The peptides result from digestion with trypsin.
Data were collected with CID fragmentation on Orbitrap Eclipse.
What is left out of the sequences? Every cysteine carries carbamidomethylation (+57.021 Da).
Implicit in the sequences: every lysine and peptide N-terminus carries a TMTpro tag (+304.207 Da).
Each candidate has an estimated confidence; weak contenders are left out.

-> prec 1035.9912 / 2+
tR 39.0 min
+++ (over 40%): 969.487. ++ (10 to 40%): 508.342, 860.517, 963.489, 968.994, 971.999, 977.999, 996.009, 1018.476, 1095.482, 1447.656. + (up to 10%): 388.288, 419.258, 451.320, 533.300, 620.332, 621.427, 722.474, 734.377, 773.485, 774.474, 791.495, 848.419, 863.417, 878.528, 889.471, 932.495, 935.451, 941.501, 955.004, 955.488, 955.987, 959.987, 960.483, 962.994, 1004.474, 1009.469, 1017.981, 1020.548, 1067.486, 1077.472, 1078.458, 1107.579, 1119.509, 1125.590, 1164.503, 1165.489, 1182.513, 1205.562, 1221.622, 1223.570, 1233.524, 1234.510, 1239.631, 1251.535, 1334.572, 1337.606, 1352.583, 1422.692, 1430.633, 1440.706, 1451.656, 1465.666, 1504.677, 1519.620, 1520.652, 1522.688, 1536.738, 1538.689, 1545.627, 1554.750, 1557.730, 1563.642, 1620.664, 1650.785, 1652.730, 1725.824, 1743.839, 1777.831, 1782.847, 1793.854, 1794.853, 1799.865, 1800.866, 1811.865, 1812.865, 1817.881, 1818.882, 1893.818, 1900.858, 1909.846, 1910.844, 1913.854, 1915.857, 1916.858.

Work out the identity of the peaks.
451.320: y1 +K, 508.342: y2 +G, 621.427: y3 +I, 722.474: y4 +T, 889.471: y5 +S[Phospho], 1223.570: y8 +SCS, 1337.606: y9 +N, 1451.656: y10 +N, 1538.689: y11 +S, 1652.730: y12 +N, 419.258: b1 +N, 533.300: b2 +N, 620.332: b3 +S, 734.377: b4 +N, 848.419: b5 +N, 935.451: b6 +S, 1095.482: b7 +C, 1182.513: b8 +S, 1563.642: b11 +S[Phospho]TI, 1620.664: b12 +G, 791.495: y5-H3PO4, 878.528: y6-H3PO4, 1119.509: y7-NH3, 1125.590: y8-H3PO4, 1205.562: y8-H2O, 1239.631: y9-H3PO4, 1440.706: y11-H3PO4, 1554.750: y12-H3PO4, 1077.472: b7-H2O, 1078.458: b7-NH3, 1164.503: b8-H2O, 1165.489: b8-NH3, 1251.535: b9-H3PO4, 1352.583: b10-H3PO4, 1465.666: b11-H3PO4, 1545.627: b11-H2O, 1522.688: b12-H3PO4, 1067.486: a7

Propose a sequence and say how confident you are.
NNSNNSCSS[Phospho]TIGK 99%

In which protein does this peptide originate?
Uncharacterized protein (PF3D7_1435600, Q8ILA8), residues 461 to 473.